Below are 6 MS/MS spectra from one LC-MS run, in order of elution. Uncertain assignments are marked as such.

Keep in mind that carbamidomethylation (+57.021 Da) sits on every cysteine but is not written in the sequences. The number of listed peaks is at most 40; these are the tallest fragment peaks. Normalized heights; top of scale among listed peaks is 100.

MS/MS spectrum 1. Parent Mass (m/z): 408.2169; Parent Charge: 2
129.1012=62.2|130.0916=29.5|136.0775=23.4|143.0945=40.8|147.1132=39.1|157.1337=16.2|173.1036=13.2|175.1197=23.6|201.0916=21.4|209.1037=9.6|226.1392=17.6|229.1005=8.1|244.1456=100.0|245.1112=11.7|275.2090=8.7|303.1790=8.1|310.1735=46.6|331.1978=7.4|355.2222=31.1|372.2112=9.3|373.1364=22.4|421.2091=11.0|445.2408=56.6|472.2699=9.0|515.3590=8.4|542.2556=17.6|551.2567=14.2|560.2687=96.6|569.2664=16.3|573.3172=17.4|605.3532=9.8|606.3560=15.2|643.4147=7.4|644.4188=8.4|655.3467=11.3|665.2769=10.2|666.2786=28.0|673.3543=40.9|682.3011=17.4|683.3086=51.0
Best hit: no peptide assigned

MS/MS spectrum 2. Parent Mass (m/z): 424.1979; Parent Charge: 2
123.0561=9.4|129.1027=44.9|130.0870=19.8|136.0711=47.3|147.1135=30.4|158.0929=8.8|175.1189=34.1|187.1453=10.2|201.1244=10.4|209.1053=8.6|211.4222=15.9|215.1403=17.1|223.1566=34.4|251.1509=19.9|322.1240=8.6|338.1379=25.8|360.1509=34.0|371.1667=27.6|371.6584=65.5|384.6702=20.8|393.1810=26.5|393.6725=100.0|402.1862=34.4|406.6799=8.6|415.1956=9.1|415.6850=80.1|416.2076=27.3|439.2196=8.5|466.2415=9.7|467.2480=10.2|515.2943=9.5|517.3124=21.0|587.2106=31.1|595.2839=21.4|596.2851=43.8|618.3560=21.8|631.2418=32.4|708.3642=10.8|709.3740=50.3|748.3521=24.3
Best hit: no peptide assigned

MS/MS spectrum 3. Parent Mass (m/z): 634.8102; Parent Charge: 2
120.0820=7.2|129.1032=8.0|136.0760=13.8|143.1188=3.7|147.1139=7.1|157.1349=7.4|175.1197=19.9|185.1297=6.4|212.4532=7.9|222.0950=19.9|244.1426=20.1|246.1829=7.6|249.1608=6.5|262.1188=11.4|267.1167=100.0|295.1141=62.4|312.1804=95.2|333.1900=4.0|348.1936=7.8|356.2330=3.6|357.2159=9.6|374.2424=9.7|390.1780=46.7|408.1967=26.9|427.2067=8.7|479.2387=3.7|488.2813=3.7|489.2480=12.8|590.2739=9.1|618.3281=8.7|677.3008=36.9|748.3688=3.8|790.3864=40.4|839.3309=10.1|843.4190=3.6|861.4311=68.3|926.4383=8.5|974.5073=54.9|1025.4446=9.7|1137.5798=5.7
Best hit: unknown

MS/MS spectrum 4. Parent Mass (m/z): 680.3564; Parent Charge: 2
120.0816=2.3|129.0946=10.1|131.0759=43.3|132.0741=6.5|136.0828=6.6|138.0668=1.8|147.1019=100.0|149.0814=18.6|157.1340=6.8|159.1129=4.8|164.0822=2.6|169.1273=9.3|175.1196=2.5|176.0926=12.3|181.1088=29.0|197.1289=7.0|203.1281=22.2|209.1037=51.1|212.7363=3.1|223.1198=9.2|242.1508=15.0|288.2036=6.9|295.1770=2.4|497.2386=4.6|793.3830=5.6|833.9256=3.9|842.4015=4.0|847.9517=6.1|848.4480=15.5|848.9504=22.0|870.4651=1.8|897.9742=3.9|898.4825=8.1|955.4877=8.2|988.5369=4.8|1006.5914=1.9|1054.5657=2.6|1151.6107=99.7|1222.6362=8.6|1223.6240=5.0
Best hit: no peptide assigned

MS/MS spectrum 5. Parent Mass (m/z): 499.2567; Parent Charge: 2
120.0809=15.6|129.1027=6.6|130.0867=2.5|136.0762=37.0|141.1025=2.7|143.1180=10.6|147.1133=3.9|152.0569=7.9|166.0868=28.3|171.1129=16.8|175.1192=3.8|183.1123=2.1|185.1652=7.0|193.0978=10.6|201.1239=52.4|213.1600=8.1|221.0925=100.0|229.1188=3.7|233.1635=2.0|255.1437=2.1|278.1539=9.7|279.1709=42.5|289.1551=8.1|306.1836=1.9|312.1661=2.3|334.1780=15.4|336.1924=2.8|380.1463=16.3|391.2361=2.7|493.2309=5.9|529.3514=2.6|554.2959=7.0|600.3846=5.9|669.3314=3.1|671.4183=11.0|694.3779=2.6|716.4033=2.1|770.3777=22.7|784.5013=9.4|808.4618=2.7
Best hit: unidentified

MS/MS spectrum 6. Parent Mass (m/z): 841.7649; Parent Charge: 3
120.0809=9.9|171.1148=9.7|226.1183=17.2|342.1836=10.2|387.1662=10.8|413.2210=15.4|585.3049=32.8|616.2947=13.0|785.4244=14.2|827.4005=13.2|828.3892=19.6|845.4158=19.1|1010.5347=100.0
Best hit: QAFGAEQLPMLAQQPQSIGFYAK
Estimated probability: 0.60
Peak assignments:
- imm. F, 120.08
- int IG, 171.11
- int QP, 226.12
- int LPM, 342.18
- b(4)-NH3, 387.17
- int PMLA, 413.22
- y(5), 585.30
- y(7), 785.42
- b(8)-H2O, 827.40
- b(8)-NH3, 828.39
- b(8), 845.42
- y(9), 1010.53

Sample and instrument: Sample origin: Brucella abortus. Recorded for this sample: strain: 104-M; material: cells. Enzymatic digestion was performed using trypsin. What were the spectra measured on? Q Exactive.